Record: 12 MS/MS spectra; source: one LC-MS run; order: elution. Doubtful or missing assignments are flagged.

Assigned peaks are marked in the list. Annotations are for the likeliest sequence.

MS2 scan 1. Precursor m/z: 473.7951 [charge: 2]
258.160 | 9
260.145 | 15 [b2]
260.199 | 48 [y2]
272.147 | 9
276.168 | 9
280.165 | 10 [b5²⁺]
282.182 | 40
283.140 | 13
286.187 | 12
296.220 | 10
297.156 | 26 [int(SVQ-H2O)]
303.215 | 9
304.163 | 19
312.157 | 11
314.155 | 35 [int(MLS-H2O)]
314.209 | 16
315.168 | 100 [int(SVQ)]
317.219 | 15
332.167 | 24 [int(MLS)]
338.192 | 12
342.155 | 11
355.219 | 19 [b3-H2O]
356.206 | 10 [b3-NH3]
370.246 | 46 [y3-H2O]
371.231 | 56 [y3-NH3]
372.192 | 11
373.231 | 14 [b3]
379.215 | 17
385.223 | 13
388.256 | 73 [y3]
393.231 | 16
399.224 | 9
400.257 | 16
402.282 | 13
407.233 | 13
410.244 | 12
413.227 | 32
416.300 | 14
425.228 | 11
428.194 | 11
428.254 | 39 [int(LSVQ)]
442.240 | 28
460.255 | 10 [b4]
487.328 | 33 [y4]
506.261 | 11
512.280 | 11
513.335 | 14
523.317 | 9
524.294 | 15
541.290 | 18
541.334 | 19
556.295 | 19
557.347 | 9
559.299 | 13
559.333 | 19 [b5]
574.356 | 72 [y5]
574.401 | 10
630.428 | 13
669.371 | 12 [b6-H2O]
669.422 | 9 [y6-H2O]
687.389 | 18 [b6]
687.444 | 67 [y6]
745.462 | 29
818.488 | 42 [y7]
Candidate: KMLSVQLK (prob. 99%)
Chemical formula: C42H79N11O11S | Mass error: +7.9 ppm | Bonds covered: 6 of 7 | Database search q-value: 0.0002 | Protein match: Predicted protein (LOC123452741, F2DXK0) | Location: 104-111

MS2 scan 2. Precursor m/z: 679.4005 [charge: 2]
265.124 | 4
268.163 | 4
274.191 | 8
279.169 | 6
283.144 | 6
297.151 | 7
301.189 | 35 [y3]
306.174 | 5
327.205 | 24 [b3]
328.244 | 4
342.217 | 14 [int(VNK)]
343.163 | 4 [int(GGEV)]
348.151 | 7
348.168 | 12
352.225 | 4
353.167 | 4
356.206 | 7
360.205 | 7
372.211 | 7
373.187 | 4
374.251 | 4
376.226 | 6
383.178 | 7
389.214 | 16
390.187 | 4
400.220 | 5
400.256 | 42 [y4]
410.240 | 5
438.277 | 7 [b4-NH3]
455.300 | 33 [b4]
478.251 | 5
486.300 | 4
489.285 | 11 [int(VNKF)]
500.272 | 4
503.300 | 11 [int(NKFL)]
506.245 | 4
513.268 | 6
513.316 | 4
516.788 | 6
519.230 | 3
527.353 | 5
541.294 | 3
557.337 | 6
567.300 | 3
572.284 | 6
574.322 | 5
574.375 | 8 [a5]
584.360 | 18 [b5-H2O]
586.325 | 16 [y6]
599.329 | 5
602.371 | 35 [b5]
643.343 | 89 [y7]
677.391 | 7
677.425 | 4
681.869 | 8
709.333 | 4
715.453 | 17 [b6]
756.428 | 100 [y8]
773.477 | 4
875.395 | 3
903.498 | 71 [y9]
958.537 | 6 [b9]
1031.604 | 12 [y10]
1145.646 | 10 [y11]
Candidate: IVNKFLGGEVGPK (prob. 99%)
Chemical formula: C63H104N16O17 | Mass error: +7.3 ppm | Bonds covered: 8 of 12 | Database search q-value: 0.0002

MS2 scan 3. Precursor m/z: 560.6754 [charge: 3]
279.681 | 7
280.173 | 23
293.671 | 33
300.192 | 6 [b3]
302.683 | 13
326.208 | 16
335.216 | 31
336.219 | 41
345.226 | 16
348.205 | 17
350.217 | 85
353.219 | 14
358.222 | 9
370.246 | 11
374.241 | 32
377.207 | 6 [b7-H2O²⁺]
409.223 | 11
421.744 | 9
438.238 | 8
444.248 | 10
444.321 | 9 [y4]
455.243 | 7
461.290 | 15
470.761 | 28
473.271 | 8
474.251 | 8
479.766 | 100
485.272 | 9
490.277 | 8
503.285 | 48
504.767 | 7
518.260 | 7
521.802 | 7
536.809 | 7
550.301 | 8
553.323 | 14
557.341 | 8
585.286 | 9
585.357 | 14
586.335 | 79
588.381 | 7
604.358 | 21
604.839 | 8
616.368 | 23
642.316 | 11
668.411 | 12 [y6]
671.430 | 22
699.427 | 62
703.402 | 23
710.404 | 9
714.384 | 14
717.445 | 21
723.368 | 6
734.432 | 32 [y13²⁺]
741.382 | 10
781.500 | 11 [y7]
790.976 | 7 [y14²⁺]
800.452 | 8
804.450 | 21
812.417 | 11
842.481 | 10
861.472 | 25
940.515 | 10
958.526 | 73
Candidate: VLSEKVDKLSHALIK (prob. 90%)
Chemical formula: C76H134N20O22 | Mass error: +3.7 ppm | Bonds covered: 6 of 14 | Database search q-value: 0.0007

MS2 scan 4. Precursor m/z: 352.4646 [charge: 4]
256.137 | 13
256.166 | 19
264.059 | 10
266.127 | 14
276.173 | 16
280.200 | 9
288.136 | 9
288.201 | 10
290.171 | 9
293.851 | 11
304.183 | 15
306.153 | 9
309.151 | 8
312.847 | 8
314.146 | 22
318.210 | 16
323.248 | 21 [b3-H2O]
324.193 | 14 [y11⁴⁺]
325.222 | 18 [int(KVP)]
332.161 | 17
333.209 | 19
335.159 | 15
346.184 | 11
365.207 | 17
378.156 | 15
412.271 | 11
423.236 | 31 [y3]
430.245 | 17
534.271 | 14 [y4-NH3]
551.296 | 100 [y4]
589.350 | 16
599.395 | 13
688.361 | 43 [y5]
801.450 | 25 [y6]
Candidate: LKVPPALHQFTR (prob. 90%)
Chemical formula: C66H107N19O15 | Mass error: +7.0 ppm | Bonds covered: 5 of 11 | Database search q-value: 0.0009 | Protein match: 60S ribosomal protein L7a (F2DE13) | Location: 68-79

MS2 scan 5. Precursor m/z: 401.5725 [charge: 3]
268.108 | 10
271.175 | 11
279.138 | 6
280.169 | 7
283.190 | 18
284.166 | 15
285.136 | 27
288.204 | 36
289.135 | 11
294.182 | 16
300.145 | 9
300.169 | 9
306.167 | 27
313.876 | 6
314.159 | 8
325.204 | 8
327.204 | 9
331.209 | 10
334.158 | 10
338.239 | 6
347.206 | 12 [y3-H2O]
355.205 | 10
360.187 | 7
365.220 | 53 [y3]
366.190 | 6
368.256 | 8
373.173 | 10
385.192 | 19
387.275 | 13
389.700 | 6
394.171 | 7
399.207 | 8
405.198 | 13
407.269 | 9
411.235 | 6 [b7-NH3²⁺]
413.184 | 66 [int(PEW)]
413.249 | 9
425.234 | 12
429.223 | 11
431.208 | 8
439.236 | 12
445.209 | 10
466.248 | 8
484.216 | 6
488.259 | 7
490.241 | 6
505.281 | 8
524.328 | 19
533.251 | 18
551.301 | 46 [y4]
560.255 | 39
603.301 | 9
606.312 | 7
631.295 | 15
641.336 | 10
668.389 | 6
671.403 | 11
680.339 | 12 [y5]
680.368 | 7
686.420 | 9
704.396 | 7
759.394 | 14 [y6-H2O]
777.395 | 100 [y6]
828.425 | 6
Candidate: ALLKPEWFAK (prob. 90%)
Chemical formula: C60H91N13O13 | Mass error: +8.1 ppm | Bonds covered: 4 of 9 | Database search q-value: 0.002

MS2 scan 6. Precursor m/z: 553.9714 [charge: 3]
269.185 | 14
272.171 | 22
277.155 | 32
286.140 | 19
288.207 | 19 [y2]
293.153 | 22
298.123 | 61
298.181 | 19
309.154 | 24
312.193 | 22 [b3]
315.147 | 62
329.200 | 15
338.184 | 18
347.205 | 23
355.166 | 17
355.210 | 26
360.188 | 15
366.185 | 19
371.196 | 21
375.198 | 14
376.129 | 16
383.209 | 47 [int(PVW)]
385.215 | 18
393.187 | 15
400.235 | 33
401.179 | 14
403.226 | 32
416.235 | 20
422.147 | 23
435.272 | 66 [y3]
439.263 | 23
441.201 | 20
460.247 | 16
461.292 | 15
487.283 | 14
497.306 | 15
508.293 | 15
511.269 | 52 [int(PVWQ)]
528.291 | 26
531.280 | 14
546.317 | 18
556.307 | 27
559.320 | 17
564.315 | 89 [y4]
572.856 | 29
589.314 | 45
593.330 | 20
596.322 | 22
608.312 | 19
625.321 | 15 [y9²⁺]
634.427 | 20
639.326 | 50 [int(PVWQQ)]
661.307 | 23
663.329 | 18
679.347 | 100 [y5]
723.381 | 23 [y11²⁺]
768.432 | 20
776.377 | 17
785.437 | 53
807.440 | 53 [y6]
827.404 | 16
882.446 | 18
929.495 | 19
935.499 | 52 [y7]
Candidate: TLPVWQQKDEFLR (prob. 99%)
Chemical formula: C77H118N20O21 | Mass error: +8.6 ppm | Bonds covered: 9 of 12 | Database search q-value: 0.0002 | Protein match: RNA helicase (LOC123448799, A0A8I6XQD1) | Location: 63-75

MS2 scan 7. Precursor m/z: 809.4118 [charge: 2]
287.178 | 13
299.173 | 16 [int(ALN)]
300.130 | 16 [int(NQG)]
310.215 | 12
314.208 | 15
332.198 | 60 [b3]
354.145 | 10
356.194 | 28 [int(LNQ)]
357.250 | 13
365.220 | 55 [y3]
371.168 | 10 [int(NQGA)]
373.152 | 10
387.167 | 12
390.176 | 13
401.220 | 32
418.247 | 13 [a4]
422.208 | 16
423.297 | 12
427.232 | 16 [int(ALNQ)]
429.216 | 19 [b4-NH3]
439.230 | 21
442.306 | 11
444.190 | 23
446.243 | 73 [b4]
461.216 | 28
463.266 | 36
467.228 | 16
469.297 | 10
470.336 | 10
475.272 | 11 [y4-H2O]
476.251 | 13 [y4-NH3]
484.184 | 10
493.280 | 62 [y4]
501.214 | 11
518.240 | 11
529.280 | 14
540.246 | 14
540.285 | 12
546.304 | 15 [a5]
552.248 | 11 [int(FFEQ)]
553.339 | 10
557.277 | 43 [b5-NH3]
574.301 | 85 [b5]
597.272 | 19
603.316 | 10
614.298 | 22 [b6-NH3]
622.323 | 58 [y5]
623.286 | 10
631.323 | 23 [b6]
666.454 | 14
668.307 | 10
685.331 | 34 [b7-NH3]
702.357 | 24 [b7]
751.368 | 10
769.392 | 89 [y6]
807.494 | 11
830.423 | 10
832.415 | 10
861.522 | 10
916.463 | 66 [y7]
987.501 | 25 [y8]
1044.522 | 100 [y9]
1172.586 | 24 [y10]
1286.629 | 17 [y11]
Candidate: FALNQGAFFEQFAK (prob. 99%)
Chemical formula: C78H108N18O20 | Mass error: +6.4 ppm | Bonds covered: 9 of 13 | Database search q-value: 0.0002 | Protein match: Peroxidase (LOC123431304, F2DP54) | Location: 285-298

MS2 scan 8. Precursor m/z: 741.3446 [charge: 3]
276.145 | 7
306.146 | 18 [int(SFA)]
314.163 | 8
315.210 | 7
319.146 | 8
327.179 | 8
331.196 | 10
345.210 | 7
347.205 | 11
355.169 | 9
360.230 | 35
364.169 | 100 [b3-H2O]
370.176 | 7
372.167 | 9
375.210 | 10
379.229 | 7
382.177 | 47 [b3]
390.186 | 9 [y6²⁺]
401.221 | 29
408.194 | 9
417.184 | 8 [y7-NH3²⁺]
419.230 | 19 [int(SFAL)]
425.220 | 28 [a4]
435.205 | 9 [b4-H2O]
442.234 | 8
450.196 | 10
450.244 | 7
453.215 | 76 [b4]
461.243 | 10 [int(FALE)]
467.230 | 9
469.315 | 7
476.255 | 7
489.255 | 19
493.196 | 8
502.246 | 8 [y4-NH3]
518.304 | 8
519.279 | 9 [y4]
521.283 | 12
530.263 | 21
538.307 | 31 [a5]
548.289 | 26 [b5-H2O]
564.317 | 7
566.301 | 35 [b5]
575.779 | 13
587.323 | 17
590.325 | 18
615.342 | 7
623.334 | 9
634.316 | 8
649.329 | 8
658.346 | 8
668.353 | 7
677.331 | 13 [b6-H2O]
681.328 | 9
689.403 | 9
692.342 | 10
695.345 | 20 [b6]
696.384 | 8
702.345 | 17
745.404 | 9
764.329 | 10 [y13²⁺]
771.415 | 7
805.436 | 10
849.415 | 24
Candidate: FSFALESGDFDRAMEC(cam)IAR (prob. 90%)
Chemical formula: C96H144N26O31S2 | Mass error: +8.4 ppm | Bonds covered: 6 of 18 | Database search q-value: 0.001 | Protein match: Methionine S-methyltransferase (MMT1, Q9MBC2) | Location: 1054-1072

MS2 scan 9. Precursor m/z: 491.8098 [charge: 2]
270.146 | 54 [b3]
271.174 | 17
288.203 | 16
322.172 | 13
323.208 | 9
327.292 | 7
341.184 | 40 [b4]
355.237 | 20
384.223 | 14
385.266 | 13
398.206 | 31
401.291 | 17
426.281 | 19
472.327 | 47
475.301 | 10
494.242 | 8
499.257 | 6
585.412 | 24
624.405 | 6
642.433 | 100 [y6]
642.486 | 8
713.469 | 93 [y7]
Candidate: ATPAKKAPAK (prob. 60%)

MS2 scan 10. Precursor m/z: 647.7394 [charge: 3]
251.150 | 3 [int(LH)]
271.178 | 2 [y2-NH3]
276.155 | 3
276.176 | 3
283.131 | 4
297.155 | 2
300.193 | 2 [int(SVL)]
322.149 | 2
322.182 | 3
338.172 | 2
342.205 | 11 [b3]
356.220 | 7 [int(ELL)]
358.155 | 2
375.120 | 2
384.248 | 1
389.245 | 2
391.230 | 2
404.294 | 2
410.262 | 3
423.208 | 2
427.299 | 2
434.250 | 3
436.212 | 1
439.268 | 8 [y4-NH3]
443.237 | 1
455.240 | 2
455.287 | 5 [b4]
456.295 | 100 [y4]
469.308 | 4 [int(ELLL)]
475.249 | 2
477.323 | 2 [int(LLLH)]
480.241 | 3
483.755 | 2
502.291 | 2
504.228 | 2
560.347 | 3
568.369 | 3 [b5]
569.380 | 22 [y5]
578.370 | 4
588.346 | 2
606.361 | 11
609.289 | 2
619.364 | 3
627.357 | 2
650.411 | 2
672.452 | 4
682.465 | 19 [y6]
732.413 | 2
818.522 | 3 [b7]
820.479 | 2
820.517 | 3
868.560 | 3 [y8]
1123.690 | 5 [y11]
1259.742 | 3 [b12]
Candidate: LVELLLHPSASVLIPALR (prob. 90%)
Chemical formula: C91H157N23O23 | Mass error: +7.3 ppm | Bonds covered: 8 of 17 | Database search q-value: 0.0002

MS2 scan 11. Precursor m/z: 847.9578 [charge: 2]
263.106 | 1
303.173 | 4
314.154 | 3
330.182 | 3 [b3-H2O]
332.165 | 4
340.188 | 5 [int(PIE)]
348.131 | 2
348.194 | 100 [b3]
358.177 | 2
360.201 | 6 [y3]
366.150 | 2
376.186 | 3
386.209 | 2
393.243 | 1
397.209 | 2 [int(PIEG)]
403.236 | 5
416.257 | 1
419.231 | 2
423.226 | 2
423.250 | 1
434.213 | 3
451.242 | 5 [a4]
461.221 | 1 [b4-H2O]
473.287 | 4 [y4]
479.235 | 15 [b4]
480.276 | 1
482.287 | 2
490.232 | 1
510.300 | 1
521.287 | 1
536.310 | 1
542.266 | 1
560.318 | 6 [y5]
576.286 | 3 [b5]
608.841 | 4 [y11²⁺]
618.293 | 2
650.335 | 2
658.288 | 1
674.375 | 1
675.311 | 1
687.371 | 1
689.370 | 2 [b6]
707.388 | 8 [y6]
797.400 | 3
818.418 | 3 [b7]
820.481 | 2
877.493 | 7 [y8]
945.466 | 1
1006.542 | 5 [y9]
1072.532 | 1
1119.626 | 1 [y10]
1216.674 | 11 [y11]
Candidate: SFLMPIEGIFSIQGR (prob. 99%)
Chemical formula: C78H123N19O21S | Mass error: +8.8 ppm | Bonds covered: 9 of 14 | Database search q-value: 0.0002 | Protein match: Elongation factor Tu (LOC123395138, F2DXB7) | Location: 266-280

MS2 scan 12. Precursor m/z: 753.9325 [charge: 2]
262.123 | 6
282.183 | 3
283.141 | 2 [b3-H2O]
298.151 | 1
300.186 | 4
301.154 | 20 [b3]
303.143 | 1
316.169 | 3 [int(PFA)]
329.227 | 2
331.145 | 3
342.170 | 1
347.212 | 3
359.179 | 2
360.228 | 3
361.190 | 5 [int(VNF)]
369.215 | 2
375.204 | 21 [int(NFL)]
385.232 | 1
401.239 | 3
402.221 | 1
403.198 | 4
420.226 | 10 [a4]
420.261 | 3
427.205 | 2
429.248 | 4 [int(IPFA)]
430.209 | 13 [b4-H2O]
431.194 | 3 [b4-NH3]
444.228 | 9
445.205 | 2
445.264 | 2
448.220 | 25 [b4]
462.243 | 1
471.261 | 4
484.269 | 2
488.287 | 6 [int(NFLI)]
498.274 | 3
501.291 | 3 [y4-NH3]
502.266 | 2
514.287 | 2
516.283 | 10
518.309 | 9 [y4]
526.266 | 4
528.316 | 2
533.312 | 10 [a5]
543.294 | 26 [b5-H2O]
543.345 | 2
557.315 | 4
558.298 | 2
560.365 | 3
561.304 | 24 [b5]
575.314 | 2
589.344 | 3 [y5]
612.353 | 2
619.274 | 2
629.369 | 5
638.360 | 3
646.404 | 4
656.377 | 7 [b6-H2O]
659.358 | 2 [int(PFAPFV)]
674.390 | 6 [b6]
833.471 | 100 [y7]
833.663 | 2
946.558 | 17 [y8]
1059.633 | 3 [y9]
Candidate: SVNFLIPFAPFVR (prob. 99%)
Chemical formula: C75H111N17O16 | Mass error: +7.3 ppm | Bonds covered: 6 of 12 | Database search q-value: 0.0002

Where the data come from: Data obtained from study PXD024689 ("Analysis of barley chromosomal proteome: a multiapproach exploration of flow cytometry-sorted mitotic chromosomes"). Sample origin: Hordeum vulgare. Formaldehyde-fixed flow-sorted chromosomes were decrosslinked by heat, DNA digested by nuclease, proteins digested with trypsin in-gel or in-solution, peptides fractionated by SCX or reversed-phase microgradient, then nanoLC-MS/MS on a maXis UHR-Q-TOF, top-5 data-dependent CID. Experimental condition: strain: Morex. The enzyme used for digestion was trypsin. Instrument of acquisition: maXis.